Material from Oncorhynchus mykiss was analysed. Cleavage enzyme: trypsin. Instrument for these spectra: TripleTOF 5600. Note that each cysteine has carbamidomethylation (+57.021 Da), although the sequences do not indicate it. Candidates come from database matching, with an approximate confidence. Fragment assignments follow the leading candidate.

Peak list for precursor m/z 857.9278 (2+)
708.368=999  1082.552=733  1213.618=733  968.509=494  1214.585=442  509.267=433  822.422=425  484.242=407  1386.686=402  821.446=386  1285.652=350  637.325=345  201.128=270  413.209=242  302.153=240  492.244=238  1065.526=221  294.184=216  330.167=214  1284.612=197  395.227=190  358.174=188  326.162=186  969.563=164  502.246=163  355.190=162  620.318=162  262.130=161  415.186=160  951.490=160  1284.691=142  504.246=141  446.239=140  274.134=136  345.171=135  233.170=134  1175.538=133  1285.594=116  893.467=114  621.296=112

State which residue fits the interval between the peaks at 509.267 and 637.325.
The spacing of 128.058 matches glutamine (Q), whose residue mass is 128.059.

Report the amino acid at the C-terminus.
K, that is, lysine.

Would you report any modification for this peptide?
No.

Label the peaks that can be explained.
[(294.18, "y2"), (330.17, "b3"), (395.23, "y3"), (413.21, "b4-H2O"), (446.24, "internal NFLA"), (484.24, "b5-H2O"), (492.24, "y4-NH3"), (502.25, "b5"), (509.27, "y4"), (637.33, "y5"), (708.37, "y6"), (821.45, "y7"), (951.49, "y8-NH3"), (968.51, "y8"), (1065.53, "y9-NH3"), (1082.55, "y9"), (1213.62, "y10"), (1284.61, "y11")]

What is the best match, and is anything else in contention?
SLETAMNFLAQNTFK (prob. 0.99)

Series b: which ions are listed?
b3 and b5.

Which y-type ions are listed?
y2, y3, y4, y5, y6, y7, y8, y9, y10 and y11.

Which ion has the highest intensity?
m/z 708.368 is identified as y6, representing the last 6 residues (AQNTFK), charge 1+.

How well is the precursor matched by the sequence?
Theoretical m/z 857.9271; mass error +0.8 ppm.